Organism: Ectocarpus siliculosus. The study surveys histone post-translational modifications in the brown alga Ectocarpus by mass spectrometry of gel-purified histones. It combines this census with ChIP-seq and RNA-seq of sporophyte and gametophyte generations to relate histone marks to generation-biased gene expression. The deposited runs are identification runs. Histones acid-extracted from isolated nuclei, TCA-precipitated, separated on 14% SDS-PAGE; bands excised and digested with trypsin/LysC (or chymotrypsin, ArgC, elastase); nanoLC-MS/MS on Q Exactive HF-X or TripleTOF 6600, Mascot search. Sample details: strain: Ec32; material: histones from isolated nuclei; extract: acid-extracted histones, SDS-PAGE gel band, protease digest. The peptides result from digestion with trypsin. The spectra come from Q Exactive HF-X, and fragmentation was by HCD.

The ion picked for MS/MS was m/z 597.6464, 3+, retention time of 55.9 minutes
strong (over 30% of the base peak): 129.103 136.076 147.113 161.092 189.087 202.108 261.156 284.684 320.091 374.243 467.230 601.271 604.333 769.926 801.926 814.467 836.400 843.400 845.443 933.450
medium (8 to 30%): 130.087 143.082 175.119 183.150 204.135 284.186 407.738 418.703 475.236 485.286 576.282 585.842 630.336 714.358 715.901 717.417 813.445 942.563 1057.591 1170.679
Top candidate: TSGDM(ox)ILDKPLTEIGGK - 99%
Modified residues: oxidation on M5
Theoretical neutral mass: 1789.9132 Da
Mass error: +2.3 ppm
Intensity explained: 54%
Backbone bonds with an ion: 13 of 16
Protein's organism: Ectocarpus siliculosus
Neutral mass: 1789.917 Da
Explained peaks: 129.10 is y1-H2O, 130.09 is y1-NH3, 147.11 is y1, 161.09 is a2, 189.09 is b2, 204.14 is y2, 261.16 is y3, 320.09 is int(GDM(ox)), 374.24 is y4, 407.74 is y8++, 585.84 is y11++, 604.33 is y6, 715.90 is y13++, 717.42 is y7, 769.93 is y15-CH4SO++, 801.93 is y15++, 813.45 is y16-CH4SO++, 814.47 is y8, 845.44 is y16++, 942.56 is y9, 1057.59 is y10, 1170.68 is y11